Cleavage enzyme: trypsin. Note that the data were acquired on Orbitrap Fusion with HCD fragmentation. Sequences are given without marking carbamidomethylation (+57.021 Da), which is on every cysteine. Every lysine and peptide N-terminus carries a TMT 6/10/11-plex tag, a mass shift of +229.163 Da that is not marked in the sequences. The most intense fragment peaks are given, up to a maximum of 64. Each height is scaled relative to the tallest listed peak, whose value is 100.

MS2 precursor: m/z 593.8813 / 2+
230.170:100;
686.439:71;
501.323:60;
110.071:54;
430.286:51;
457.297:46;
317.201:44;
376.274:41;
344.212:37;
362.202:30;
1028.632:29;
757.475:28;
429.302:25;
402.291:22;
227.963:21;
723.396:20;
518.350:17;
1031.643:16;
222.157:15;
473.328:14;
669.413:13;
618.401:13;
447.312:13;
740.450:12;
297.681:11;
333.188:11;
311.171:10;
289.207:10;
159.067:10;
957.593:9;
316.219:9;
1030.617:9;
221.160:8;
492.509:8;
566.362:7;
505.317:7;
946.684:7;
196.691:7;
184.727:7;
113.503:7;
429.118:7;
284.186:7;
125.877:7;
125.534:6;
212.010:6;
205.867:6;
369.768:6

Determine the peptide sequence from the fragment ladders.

The precursor ion at m/z 593.8813 carries charge 2+, so its neutral mass is 1185.748 Da.

y series, read from the C-terminus, starting from water plus a proton (19.018):
y1 376.274: +357.256 = K(+229.16)
y2 447.312: +71.038 = A
y3 518.350: +71.038 = A
y5 686.439: +168.089 = perhaps A + P (order unknown)
y6 757.475: +71.036 = A
Last y -> MH+ (whole peptide): 429.28 = perhaps L/I + S, or T + V, after taking off the terminal +229.16 (order unknown)

In the b series, reading runs from the N-terminus and begins at a proton (1.007):
b1 317.201: +316.194 = S with the terminal +229.16
b2 430.286: +113.085 = L/I
b3 501.323: +71.037 = A
b5 669.413: +168.090 = perhaps A + P (order unknown)
b6 740.450: +71.037 = A
Step from the last b ion to MH+ less water: 428.29 = perhaps A + K(+229.16) (order unknown)

Combined: SLA<168.090>AAK. These steps give only the mass of each gap. Mass does not tell L from I, so L stands for either.

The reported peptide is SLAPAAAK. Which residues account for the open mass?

168.090: PA, 168.090 by calculation
Peptide mass: 1185.749 Da (calculated).

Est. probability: 99%
Fragment annotation:
230.17 → intact tag
686.44 → y5
501.32 → b3
430.29 → b2
317.20 → b1
376.27 → y1
757.48 → y6
429.30 → y2-H2O
402.29 → a2
518.35 → y3
473.33 → a3
669.41 → b5
447.31 → y2
740.45 → b6
311.17 → internal APAA
289.21 → a1